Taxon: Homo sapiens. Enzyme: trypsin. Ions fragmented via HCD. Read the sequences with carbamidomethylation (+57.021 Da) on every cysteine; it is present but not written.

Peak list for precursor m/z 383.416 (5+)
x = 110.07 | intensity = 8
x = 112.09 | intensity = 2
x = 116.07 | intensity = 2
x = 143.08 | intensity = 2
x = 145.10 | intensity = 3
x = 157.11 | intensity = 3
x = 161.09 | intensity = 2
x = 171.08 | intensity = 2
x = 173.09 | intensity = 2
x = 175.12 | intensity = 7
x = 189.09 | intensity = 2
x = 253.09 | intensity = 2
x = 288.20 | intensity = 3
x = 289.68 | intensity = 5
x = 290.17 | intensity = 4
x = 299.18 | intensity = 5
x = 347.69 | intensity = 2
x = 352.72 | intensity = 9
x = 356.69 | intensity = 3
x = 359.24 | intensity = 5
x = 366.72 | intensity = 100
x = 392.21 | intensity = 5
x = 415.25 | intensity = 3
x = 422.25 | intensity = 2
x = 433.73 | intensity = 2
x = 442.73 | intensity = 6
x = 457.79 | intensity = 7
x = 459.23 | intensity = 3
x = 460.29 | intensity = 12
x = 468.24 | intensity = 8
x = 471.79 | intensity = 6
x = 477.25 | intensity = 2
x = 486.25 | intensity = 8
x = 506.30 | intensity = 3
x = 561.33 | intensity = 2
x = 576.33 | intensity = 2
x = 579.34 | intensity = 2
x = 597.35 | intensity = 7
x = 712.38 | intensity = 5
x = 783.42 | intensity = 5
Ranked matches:
* RPPARPGPLSTAN(deam)HTALR: 0.99
Mods: deamidation on N13
Elemental formula: C82H137N29O24
Bonds covered: 13 of 17
Residues the ladder does not order: R1-A4, P6-G7
Interpreted peaks:
mz,ion
175.12,y1
288.20,y2
359.24,y3
460.29,y4
597.35,y5
299.18,y5 2+
712.38,y6
356.69,y6 2+
783.42,y7
392.21,y7 2+
442.73,y8 2+
486.25,y9 2+
422.25,b4
289.68,b5 2+
366.72,b7 2+
415.25,b8 2+
471.79,b9 2+
157.11,y1-H2O
579.34,y5-H2O
290.17,y5-H2O 2+
347.69,y6-H2O 2+
433.73,y8-H2O 2+
477.25,y9-H2O 2+
561.33,b5-NH3
506.30,b10-H2O 2+
145.10,int TA-CO
161.09,int ST-CO
171.08,int ST-H2O
173.09,int TA
189.09,int ST
253.09,int N(deam)H
576.33,int PPARPG
110.07,Imm-H
112.09,Imm-R-NH3